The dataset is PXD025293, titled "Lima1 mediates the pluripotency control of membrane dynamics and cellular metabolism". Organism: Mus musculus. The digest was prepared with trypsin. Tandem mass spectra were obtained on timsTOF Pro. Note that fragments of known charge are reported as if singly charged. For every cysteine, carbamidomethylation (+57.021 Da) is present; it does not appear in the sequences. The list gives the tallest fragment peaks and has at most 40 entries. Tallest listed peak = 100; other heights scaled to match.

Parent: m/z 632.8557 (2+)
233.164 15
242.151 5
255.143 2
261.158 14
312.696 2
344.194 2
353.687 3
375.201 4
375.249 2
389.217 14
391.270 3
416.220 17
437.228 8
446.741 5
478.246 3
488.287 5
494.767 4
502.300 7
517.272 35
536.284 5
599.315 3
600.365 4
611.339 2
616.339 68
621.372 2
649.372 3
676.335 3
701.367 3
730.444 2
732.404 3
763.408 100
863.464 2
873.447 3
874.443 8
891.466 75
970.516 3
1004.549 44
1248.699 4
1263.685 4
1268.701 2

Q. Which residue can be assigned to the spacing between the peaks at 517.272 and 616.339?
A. Here the gap is 99.067, a match for valine (V) with its residue mass of 99.068.

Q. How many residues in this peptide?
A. It contains 11 residues.

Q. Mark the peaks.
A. y4+ 416.22; y5+ +T 517.27; y6+ +V 616.34; y7+ +F 763.41; y8+ +Q 891.47; y9+ +L 1004.55; b2+ +LF 261.16; b4+ +LQ 502.30; b5+ +F 649.37; y2-NH3+ 255.14; y6-NH3+ 599.32; y8-H2O+ 873.45; y8-NH3+ 874.44; y8-H2O++ 437.23; a2+ 233.16; a5+ 621.37; internal LQ 242.15; internal QFV 375.20; internal FLQ 389.22; internal LQFV 488.29; internal FLQF 536.28

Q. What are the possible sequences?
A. LFLQFVTGSPR [confident]

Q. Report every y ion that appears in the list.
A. y4, y5, y6, y7, y8 and y9.